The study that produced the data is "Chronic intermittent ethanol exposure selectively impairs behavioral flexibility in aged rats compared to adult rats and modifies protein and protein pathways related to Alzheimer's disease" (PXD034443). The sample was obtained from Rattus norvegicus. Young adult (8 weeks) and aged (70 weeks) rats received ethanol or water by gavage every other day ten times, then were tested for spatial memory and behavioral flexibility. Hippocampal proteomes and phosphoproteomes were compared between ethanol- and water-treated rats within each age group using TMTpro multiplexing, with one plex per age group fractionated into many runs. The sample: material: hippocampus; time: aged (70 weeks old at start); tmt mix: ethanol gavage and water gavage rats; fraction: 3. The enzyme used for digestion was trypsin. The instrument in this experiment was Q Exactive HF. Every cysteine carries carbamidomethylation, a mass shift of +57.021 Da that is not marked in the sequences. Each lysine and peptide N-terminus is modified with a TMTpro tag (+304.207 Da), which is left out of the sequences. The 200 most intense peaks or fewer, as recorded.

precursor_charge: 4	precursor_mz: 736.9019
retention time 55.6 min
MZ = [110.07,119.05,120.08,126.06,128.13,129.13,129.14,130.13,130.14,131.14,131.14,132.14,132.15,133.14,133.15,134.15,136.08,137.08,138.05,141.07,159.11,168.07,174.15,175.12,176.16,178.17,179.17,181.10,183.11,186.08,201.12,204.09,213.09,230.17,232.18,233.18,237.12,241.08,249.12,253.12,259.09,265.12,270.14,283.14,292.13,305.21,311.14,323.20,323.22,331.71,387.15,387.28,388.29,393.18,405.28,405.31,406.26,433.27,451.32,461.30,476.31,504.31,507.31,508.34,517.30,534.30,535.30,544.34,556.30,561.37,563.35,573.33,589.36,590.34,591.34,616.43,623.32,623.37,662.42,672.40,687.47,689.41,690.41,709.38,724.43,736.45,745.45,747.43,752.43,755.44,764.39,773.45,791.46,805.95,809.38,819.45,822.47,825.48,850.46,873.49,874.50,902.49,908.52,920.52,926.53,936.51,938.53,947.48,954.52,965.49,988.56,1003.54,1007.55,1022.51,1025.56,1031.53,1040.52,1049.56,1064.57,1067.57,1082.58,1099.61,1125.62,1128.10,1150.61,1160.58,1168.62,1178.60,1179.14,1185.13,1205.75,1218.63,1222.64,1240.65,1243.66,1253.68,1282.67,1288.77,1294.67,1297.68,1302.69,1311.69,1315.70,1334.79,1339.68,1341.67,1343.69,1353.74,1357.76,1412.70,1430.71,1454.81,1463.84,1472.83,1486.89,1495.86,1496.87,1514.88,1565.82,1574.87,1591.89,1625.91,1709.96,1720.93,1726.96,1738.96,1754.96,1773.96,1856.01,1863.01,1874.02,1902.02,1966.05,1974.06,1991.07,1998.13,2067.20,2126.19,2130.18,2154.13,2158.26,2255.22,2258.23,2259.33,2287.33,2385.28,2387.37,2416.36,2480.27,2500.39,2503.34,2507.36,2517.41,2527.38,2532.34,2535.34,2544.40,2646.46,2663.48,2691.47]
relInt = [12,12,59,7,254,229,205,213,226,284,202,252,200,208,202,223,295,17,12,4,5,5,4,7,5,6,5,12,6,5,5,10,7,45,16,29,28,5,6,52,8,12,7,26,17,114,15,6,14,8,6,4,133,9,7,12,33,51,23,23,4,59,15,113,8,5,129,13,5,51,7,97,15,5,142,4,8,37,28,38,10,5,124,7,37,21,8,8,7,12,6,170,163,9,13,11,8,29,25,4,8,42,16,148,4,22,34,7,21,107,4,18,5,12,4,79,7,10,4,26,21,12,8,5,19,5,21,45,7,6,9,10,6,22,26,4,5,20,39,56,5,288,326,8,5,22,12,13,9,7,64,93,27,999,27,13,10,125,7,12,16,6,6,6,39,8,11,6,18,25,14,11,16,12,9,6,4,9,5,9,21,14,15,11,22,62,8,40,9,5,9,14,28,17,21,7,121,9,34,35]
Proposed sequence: QASVTYQKPDKQEEFYA
Estimated confidence: very high, 99%
Theoretical neutral mass: 2943.5800 Da
Precursor mass error: -0.5 ppm
Cleavages seen: 12 of 16
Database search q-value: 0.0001
Source protein: Syndecan-3 (Sdc3, P33671)
Location: 426-442
Protein's organism: Rattus norvegicus
Fragment ions: y2 = 253.12, y7 = 1218.63, y9 = 1430.71, y10 = 1863.01, y11 = 1991.07, y12 = 2154.13, y13++ = 1128.10, b1 = 433.27, b2 = 504.31, b3 = 591.34, b4 = 690.41, b5 = 791.46, b6 = 954.52, b7 = 1082.58, b8 = 1514.88, b10 = 1726.96, b12 = 2287.33, b13 = 2416.36, y9-H2O = 1412.70, y11-NH3 = 1974.06, y14-H2O++ = 1168.62, b3-H2O = 573.33, b4-H2O = 672.40, b5-H2O = 773.45, b6-H2O = 936.51, b7-H2O = 1064.57, b14-H2O = 2527.38, a1 = 405.28, a2 = 476.31, a3 = 563.35, a4 = 662.42, a6 = 926.53, a8 = 1486.89, a12 = 2259.33, QEE internal = 387.15, TYQ internal = 393.18, YQK internal = 724.43, KQEE internal = 819.45, TYQK internal = 825.48, PDKQE internal = 902.49, PDKQEE internal = 1031.53, imm F = 120.08, imm Y = 136.08, cleaved tag = 305.21, tag reporter = 128.13, tag reporter = 129.13, tag reporter = 129.14, tag reporter = 130.13, tag reporter = 130.14, tag reporter = 131.14, tag reporter = 131.14, tag reporter = 132.14, tag reporter = 132.15, tag reporter = 133.14, tag reporter = 133.15, tag reporter = 134.15, imm Y isotope = 137.08